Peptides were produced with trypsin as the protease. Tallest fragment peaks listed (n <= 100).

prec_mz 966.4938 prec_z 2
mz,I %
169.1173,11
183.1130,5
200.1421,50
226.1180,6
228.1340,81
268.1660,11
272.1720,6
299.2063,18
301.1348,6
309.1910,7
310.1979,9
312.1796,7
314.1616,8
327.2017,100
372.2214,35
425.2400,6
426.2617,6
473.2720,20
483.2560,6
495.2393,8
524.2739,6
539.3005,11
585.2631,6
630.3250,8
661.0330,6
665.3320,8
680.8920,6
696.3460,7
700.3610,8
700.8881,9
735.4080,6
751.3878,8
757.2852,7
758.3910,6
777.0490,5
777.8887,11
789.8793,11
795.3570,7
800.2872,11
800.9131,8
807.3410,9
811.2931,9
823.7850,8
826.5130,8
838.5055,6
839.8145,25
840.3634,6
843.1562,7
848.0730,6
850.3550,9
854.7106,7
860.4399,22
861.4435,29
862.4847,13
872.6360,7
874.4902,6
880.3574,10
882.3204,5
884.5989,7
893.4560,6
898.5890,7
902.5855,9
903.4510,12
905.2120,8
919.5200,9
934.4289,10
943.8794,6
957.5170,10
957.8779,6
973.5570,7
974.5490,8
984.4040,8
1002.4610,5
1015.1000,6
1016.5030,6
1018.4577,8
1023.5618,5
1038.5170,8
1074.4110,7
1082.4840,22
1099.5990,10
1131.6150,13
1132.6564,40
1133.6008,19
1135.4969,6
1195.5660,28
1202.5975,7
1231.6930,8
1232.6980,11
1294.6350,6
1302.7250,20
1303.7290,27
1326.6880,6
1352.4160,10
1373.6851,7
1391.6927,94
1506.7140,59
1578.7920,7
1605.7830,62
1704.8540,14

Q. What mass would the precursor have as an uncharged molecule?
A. 1930.973 Da, where the mass equals 2 times (m/z − 1.00728).

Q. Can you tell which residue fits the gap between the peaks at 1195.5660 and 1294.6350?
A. Observed difference: 99.0690. Matching residue: valine (V). Residue mass: 99.0684.

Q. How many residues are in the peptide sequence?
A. It has 17 residues.

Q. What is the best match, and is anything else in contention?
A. NLVVDPVLDSEFMTPQK
Match confidence: very strong
Lower-ranked matches: none in contention

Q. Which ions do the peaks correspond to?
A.
  200.1421 a2
  226.1180 PQ internal
  228.1340 b2
  299.2063 a3
  309.1910 b3-18
  327.2017 b3
  372.2214 y3
  425.2400 DPVL internal
  473.2720 y4
  524.2739 b5-17
  696.3460 y12(2+)
  751.3878 y6
  1082.4840 y9
  1195.5660 y10
  1294.6350 y11
  1373.6851 y12-18
  1391.6927 y12
  1506.7140 y13
  1605.7830 y14
  1704.8540 y15

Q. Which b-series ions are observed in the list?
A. b2 and b3.

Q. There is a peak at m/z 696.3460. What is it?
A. m/z 696.3460: y12(2+), the last 12 residues (PVLDSEFMTPQK), charge 2+.

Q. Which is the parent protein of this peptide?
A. Dense granule protein GRA12 (TGME49_275860, S8GJ92), residues 72 to 88.

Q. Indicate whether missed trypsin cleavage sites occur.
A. The peptide contains none.